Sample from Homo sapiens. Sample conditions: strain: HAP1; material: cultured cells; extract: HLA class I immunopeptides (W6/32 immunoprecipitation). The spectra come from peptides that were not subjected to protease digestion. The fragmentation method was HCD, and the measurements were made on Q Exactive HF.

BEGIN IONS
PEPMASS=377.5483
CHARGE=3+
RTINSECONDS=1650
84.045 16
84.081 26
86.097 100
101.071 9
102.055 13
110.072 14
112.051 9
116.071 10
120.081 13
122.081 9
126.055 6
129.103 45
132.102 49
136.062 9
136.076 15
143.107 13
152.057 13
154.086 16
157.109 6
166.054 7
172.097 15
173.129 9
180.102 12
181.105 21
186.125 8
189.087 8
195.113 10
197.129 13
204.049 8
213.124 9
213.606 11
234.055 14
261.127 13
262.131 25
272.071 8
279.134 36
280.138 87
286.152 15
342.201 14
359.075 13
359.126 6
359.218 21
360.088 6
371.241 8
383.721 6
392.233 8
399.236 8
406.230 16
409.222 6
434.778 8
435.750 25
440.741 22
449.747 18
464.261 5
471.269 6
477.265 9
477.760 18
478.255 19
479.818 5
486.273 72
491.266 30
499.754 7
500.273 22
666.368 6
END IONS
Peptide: REIQRQSTL (confidence 99%)
Mods: none; Mass error: +2.4 ppm; Intensity explained: 32%; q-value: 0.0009; Protein match: HMG domain-containing protein 3 (HMGXB3, Q12766); Position in protein: 682-690
Fragment assignments: [(84.05, "E-18 immonium"), (86.10, "L/I immonium"), (101.07, "Q immonium"), (102.06, "E immonium"), (132.10, "y1"), (286.15, "b2"), (342.20, "b5^2"), (371.24, "a3"), (399.24, "b3"), (406.23, "b6^2"), (440.74, "b7-18^2"), (449.75, "b7^2"), (491.27, "b8-18^2"), (500.27, "b8^2"), (666.37, "b5-17")]